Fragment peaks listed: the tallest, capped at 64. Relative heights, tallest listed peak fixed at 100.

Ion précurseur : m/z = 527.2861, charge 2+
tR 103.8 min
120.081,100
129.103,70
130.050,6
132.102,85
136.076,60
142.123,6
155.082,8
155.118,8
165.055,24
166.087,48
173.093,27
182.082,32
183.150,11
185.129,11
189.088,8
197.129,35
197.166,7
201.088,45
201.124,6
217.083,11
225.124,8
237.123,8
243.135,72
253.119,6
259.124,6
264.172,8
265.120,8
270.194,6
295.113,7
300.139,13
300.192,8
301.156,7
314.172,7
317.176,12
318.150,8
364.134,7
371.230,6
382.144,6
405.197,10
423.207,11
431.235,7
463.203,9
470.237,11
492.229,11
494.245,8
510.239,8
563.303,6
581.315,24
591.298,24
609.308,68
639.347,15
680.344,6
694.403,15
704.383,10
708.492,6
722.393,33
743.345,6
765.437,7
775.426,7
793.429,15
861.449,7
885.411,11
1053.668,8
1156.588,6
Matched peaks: 132.102: y1 +L, 423.207: b3 +KYM, 510.239: b4 +S, 609.308: b5 +V, 722.393: b6 +I, 793.429: b7 +A, 243.135: y2-H2O, 314.172: y3-H2O, 405.197: b3-H2O, 492.229: b4-H2O, 591.298: b5-H2O, 704.383: b6-H2O, 775.426: b7-H2O, 264.172: a2, 581.315: a5, 694.403: a6, 765.437: a7, 300.139: int MSV-H2O, 300.192: int SVI, 318.150: int MSV, 364.134: int YMS-H2O, 371.230: int SVIA, 382.144: int YMS, 431.235: int MSVI, 136.076: imm. Y
Likeliest peptide: KYMSVIAEL, 99%
Mods: none; Chemical formula: C48H80N10O14S; Monoisotopic mass: 1052.5576 Da; Precursor mass error: +0.0 ppm; Intensity explained: 46%; Cleavages seen: 6 of 8; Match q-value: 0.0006; Source protein: ATP synthase mitochondrial F1 complex assembly factor 1 (ATPAF1, Q5TC12); Position in protein: 302-310; Protein's organism: Homo sapiens; Precursor neutral mass: 1052.558 Da; Stretches of unproven order: K1-M3

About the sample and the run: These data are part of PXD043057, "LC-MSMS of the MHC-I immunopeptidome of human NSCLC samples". Species of origin: Homo sapiens. Sample conditions: material: lung tumor tissue; clinical group: non-small cell lung carcinoma; extract: MHC class I immunoprecipitation (W6/32), eluted peptides. Note that the peptides were measured with no protease digestion. Spectra from orbitrap.